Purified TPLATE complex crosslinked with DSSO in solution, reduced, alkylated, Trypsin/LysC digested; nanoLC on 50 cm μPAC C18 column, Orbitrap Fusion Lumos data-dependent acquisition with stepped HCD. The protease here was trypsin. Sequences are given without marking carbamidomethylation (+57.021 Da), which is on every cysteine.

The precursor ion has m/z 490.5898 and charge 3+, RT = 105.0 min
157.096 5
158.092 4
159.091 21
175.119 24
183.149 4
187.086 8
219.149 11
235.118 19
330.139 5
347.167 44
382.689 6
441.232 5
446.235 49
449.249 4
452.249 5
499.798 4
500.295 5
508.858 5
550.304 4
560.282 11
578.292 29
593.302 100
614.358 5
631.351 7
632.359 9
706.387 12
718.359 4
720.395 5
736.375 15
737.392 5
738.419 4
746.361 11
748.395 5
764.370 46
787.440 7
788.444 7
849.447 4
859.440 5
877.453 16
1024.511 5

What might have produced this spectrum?
#1 HPTLEWIFVGDR (prob. 0.99)

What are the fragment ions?
175.119 y(1), 347.167 y(3), 446.235 y(4), 593.302 y(5), 706.387 y(6), 235.118 b(2), 449.249 b(4), 578.292 b(5), 764.370 b(6), 382.689 b(6)++, 877.453 b(7), 158.092 y(1)-NH3, 330.139 y(3)-NH3, 560.282 b(5)-H2O, 746.361 b(6)-H2O, 859.440 b(7)-H2O, 736.375 a(6), 157.096 int VG, 441.232 int PTLE, 159.091 W immonium

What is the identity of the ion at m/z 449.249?
You are looking at b(4) at m/z 449.249, which corresponds to the first 4 residues (HPTL), charge 1+.

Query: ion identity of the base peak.
The ion at m/z 593.302 is y(5), corresponding to the last 5 residues (FVGDR), charge 1+.

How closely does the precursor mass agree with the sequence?
From the calculated m/z, 490.5894, an error of +0.9 ppm follows.